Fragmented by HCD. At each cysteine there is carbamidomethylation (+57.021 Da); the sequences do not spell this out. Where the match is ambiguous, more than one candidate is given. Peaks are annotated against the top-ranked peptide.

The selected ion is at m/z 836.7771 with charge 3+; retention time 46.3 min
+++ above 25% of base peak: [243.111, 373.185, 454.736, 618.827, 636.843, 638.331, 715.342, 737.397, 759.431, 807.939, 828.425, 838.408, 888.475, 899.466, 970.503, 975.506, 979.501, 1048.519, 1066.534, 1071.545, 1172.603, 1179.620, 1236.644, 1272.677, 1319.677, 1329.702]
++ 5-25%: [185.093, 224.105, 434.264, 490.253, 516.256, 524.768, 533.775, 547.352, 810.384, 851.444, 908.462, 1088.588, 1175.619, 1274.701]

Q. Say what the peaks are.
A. 185.093 PS internal; 243.111 NGA internal; 373.185 b3; 434.264 y4; 454.736 b9 2+; 490.253 b10 2+; 524.768 b11-H2O 2+; 533.775 b11 2+; 547.352 y5; 618.827 b13 2+; 636.843 y12 2+; 638.331 b6; 737.397 b7; 759.431 y7; 851.444 b8; 888.475 y8; 908.462 b9; 975.506 y9; 979.501 b10; 1048.519 b11-H2O; 1066.534 b11; 1088.588 y10; 1172.603 b24-H2O 2+; 1175.619 y11; 1179.620 b12; 1236.644 b13; 1272.677 y12; 1329.702 y13

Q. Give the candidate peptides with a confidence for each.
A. {"RTDPPAVNGASLGPSISEPDLTSVK": "99%"}

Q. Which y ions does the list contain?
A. y4, y5, y7, y8, y9, y10, y11, y12 and y13.

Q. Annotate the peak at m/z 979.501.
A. Assignment for m/z 979.501: b10, i.e. the first 10 residues (RTDPPAVNGA), charge 1+.